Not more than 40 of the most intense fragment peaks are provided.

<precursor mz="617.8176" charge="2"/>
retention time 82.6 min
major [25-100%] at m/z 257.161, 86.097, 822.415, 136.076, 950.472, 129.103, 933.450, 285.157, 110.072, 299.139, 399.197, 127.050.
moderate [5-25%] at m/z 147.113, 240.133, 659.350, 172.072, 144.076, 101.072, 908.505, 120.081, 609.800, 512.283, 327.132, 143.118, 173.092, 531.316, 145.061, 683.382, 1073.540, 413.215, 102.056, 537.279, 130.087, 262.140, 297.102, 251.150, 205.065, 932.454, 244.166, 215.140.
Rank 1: [+57.0215]-NLQYFIHDK (confidence 0.85)
Mods: carbamidomethylation on the N-terminus
Matched intensity: 73%
Backbone bonds with an ion: 8 of 8
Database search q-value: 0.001
Protein: 5'-3' exoribonuclease 1 (XRN1, P22147)
Residues the ladder does not order: none
Marked peaks:
* 86.097 = imm. L/I
* 101.072 = imm. Q
* 110.072 = imm. H
* 120.081 = imm. F
* 129.103 = y(1)-H2O
* 130.087 = y(1)-NH3
* 136.076 = imm. Y
* 144.076 = a(1)
* 147.113 = y(1)
* 172.072 = b(1)
* 251.150 = int(IH)
* 257.161 = a(2)
* 262.140 = y(2)
* 285.157 = b(2)
* 399.197 = y(3)
* 413.215 = b(3)
* 512.283 = y(4)
* 659.350 = y(5)
* 822.415 = y(6)
* 932.454 = y(7)-H2O
* 933.450 = y(7)-NH3
* 950.472 = y(7)

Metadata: Organism of origin: Saccharomyces cerevisiae. Peptides were produced with trypsin as the protease. Run on Q Exactive, fragmented with HCD.